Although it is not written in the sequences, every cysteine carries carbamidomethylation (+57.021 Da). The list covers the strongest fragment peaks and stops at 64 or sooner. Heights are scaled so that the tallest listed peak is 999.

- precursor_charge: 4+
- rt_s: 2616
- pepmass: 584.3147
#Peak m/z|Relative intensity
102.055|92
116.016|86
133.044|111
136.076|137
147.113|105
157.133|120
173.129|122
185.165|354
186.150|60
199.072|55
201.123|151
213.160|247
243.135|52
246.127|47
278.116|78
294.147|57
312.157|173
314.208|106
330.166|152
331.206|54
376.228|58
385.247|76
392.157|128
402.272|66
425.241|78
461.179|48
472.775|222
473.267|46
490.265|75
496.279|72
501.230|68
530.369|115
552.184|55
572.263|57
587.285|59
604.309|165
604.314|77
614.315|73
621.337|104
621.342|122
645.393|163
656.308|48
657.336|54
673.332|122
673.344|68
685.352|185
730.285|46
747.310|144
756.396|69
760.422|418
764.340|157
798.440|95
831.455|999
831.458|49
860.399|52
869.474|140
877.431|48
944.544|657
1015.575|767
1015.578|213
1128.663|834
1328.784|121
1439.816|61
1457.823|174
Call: LVYNNCLESILALADDKAALK - 0.99
Modifications: only the fixed ones
Elemental formula: C103H172N26O33S
Mass error: -0.2 ppm
Matched intensity: 61%
Bonds covered: 16 of 20
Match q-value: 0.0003
Protein: Dimeric phloem specific lectin PP2 (E5676_scaffold302G00020, A0A5D3CK31)
Location: 15-35
Species: Cucumis melo
Measured neutral mass: 2333.230 Da
Labelled peaks: imm E at 102.055; imm C(cam) at 133.044; imm Y at 136.076; y1 at 147.113; internal SI-CO at 173.129; a2 at 185.165; internal SI at 201.123; b2 at 213.160; internal LE at 243.135; internal YN at 278.116; internal LES-H2O at 312.157; y3-NH3 at 314.208; internal LES at 330.166; b3 at 376.228; y4-NH3 at 385.247; internal YNN at 392.157; y4 at 402.272; y9^2 at 472.775; b4 at 490.265; y5 at 530.369; internal YNNC at 552.184; b5-NH3 at 587.285; b5 at 604.309; y6 at 645.393; b6-NH3 at 747.310; y7 at 760.422; b6 at 764.340; y8 at 831.458; b7-NH3 at 860.399; b7 at 877.431; y9 at 944.544; y10 at 1015.578; y11 at 1128.663; y13 at 1328.784; y14-H2O at 1439.816; y14 at 1457.823

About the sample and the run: The biological material was derived from Cucumis melo var. momordica. Conditions of this sample: material: phloem sap extracellular vesicles. Protease used: trypsin. These spectra were measured on TripleTOF 5600.